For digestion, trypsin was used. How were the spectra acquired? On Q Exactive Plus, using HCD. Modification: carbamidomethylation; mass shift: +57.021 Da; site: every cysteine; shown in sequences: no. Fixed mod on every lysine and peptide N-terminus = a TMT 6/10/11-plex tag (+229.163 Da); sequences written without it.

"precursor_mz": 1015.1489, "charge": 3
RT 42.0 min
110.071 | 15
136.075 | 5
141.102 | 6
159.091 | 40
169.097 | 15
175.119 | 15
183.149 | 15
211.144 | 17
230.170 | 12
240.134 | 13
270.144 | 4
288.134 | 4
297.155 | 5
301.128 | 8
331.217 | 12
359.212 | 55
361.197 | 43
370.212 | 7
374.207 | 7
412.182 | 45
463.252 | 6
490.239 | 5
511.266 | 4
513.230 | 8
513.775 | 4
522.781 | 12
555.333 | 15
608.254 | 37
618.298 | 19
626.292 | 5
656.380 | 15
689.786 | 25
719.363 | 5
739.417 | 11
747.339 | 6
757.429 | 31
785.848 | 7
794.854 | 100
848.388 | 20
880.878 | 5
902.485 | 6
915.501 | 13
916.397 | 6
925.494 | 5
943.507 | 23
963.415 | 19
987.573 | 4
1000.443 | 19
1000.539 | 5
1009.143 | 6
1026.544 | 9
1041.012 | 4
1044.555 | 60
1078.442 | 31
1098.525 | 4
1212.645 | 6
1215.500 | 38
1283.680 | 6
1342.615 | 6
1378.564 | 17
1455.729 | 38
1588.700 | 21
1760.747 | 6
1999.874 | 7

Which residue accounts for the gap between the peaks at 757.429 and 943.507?
Delta = 186.078; match: tryptophan (W) (residue mass 186.079).

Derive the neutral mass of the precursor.
The m/z less the proton mass (1.00728), all multiplied by 3, is 3042.425 Da.

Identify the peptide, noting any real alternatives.
EPVTTWTPAAGDPLYHDDTEGAEWR
Certainty: 0.99

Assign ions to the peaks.
794.854 y13(2+)
1044.555 b7
359.212 b1
412.182 internal-PAAGD
361.197 y2
159.091 immonium W
1215.500 y10
1455.729 b12
608.254 y10(2+)
757.429 b5
1078.442 y9
689.786 y11(2+)
943.507 b6
1588.700 y13
848.388 y7
1000.443 y18(2+)
963.415 y8
618.298 y5
211.144 internal-PL
1378.564 y11
169.097 internal-PA
183.149 internal-PL-CO
175.119 y1
555.333 b3
656.380 b4
110.071 immonium H
240.134 internal-PAA
331.217 a1
230.170 intact tag
739.417 b5-H2O
1026.544 b7-H2O
301.128 internal-YH
1999.874 y18
374.207 internal-PLY
785.848 y13-H2O(2+)
916.397 y16(2+)
747.339 y6
1009.143 prec-H2O(3+)
1212.645 b9
1760.747 y15
141.102 internal-PA-CO
1283.680 b10
925.494 b6-H2O
880.878 y15(2+)
297.155 internal-PAAG
490.239 y3
626.292 internal-PLYHD
136.075 immonium Y
270.144 internal-TPA
1098.525 b18(2+)
288.134 internal-TW
511.266 internal-PLYH
1041.012 b17(2+)

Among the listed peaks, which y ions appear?
y1, y2, y3, y5, y6, y7, y8, y9, y10, y11, y13, y15, y16 and y18.

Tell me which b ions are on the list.
b1, b3, b4, b5, b6, b7, b9, b10, b12, b17 and b18.

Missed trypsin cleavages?
None were missed.